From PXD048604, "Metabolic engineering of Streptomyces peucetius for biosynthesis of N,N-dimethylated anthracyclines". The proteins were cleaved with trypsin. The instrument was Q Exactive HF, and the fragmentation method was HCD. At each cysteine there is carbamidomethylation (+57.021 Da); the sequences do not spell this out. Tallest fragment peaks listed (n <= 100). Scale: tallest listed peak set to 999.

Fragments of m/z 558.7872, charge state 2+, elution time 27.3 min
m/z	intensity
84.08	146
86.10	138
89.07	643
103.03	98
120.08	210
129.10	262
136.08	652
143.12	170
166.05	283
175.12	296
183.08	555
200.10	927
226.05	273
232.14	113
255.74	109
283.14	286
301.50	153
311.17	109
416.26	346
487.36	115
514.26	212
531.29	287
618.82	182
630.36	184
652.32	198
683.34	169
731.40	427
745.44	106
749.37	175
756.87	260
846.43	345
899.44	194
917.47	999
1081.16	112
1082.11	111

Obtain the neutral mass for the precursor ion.
Take the m/z, subtract 1.00728, multiply what remains by 2, and you get 1115.560 Da.

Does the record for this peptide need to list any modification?
No, none.

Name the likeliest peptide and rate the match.
#1 AQADTVDALGR, probability 99%

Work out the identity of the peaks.
m/z 175.12: y1 +R
m/z 232.14: y2 +G
m/z 416.26: y4 +AL
m/z 531.29: y5 +D
m/z 630.36: y6 +V
m/z 731.40: y7 +T
m/z 846.43: y8 +D
m/z 917.47: y9 +A
m/z 200.10: b2 +AQ
m/z 514.26: y5-NH3
m/z 183.08: b2-NH3
m/z 86.10: Imm-L/I

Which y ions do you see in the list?
y1, y2, y4, y5, y6, y7, y8 and y9.

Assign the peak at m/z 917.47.
The peak at m/z 917.47 comes from y9, that is, the last 9 residues (ADTVDALGR), charge 1+.

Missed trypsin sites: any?
No, none.

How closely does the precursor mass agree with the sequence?
Against the calculated m/z of 558.7858, the error is +2.5 ppm.